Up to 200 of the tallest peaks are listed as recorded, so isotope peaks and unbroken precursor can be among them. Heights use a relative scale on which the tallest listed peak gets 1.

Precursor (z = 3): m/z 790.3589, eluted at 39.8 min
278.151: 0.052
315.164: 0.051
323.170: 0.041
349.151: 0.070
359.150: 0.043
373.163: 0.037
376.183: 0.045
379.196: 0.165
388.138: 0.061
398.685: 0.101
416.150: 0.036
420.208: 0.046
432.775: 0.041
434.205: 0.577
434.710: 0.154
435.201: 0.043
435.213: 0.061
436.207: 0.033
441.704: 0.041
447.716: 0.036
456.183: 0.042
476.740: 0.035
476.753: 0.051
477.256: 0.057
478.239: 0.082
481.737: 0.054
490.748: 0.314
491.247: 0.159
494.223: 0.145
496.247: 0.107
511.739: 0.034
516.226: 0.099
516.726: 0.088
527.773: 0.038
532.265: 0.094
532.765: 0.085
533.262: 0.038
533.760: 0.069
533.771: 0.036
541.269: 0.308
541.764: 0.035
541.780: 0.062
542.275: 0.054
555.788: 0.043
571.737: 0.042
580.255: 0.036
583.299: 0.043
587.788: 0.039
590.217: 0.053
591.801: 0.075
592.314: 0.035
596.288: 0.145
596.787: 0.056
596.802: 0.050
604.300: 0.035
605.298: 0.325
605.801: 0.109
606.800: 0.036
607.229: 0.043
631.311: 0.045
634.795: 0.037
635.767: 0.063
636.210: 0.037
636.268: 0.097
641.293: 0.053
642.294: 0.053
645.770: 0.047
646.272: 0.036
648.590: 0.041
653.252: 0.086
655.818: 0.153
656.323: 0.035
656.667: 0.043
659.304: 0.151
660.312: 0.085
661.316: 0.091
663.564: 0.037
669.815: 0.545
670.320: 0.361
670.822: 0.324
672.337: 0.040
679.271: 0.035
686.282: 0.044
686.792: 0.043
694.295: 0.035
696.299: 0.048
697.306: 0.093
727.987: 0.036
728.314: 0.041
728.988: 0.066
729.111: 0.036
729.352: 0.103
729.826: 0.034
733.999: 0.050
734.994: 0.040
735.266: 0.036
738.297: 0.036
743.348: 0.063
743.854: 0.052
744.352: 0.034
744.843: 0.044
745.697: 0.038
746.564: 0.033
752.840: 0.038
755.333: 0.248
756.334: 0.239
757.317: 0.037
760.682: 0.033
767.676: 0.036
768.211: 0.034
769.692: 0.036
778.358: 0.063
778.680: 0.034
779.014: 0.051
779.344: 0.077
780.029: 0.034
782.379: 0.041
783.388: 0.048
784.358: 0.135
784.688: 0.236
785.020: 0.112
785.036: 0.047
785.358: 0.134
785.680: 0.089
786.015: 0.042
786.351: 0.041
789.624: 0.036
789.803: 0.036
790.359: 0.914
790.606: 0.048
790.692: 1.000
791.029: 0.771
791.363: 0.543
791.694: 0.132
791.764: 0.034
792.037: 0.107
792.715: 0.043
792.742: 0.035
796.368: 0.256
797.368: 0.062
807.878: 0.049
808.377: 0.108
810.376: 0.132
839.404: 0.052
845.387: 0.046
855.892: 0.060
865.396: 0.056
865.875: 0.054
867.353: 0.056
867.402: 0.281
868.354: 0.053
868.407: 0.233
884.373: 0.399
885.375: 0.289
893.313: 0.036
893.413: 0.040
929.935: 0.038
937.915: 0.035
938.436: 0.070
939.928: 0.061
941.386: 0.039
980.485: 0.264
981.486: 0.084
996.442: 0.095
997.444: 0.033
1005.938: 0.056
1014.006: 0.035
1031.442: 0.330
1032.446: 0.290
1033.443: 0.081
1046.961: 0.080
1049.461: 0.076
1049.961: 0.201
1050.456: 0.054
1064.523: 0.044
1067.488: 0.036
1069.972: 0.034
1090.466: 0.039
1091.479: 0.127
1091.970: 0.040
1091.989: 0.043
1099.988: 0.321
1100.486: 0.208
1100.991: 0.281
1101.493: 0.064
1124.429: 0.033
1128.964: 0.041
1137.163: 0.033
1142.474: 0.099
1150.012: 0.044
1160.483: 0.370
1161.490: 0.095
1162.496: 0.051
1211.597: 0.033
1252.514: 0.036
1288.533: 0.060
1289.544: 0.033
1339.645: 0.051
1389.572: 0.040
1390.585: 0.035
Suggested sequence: AVTSHYHAITQEFENFDTMK (almost certain)
Formula: C105H153N27O34S | Calculated monoisotopic mass: 2368.0794 Da | Mass error: -10.3 ppm | Share of listed intensity explained: 72% | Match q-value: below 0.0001 | Precursor neutral mass: 2368.055 Da
Fragment ions: 278.151 is y(2); 359.150 is TQE internal; 379.196 is y(3); 398.685 is b(7)^2+; 434.205 is b(8)^2+; 434.710 is b(8)^2+ 13C; 435.213 is b(8)^2+ 13C2; 478.239 is b(5)-H2O; 481.737 is b(9)-H2O^2+; 490.748 is b(9)^2+; 491.247 is b(9)^2+ 13C; 494.223 is y(4); 496.247 is b(5); 516.226 is y(8)^2+; 516.726 is y(8)^2+ 13C; 532.265 is b(10)-H2O^2+; 532.765 is b(10)-H2O^2+ 13C; 533.262 is b(10)-H2O^2+ 13C2; 541.269 is b(10)^2+; 571.737 is y(9)-H2O^2+; 596.288 is b(11)-H2O^2+; 596.787 is b(11)-H2O^2+ 13C; 605.298 is b(11)^2+; 605.801 is b(11)^2+ 13C; 631.311 is a(6); 635.767 is y(10)-H2O^2+; 636.268 is y(10)-NH3^2+; 641.293 is y(5); 659.304 is b(6); 660.312 is b(6) 13C; 661.316 is b(12)-NH3^2+; 669.815 is b(12)^2+; 670.320 is b(12)^2+ 13C; 670.822 is b(12)^2+ 13C2; 686.282 is y(11)-H2O^2+; 738.297 is y(6)-NH3; 743.348 is b(13)^2+; 743.854 is b(13)^2+ 13C; 744.352 is b(13)^2+ 13C2; 755.333 is y(6); 756.334 is y(6) 13C; 778.358 is b(7)-H2O; 784.358 is prec-H2O^3+; 784.688 is prec-NH3^3+; 785.020 is prec-NH3^3+ 13C; 785.358 is prec-NH3^3+ 13C2; 790.359 is prec^3+; 790.692 is prec^3+ 13C; 791.029 is prec^3+ 13C2; 791.363 is prec^3+ 13C3; 796.368 is b(7); 797.368 is b(7) 13C; 807.878 is b(14)^2+; 839.404 is a(8); 855.892 is y(14)^2+; 867.353 is y(7)-NH3; 867.402 is b(8); 868.354 is y(7)-NH3 13C; 868.407 is b(8) 13C; 884.373 is y(7); 885.375 is y(7) 13C; 938.436 is b(16)^2+; 980.485 is b(9); 981.486 is b(9) 13C; 1005.938 is y(16)^2+; 1031.442 is y(8); 1032.446 is y(8) 13C; 1033.443 is y(8) 13C2; 1049.461 is y(17)^2+; 1091.479 is y(18)-NH3^2+; 1091.989 is y(18)-NH3^2+ 13C; 1099.988 is y(18)^2+; 1100.486 is y(18)^2+ 13C; 1100.991 is y(18)^2+ 13C2; 1101.493 is y(18)^2+ 13C3; 1142.474 is y(9)-H2O; 1160.483 is y(9); 1161.490 is y(9) 13C; 1162.496 is y(9) 13C2; 1288.533 is y(10); 1289.544 is y(10) 13C; 1389.572 is y(11); 1390.585 is y(11) 13C

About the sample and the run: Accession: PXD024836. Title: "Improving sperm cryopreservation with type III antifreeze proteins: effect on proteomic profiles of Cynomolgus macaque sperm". The sample: organism: Macaca fascicularis; material: sperm. The protein sample was treated with trypsin for digestion. Instrument: timsTOF Pro.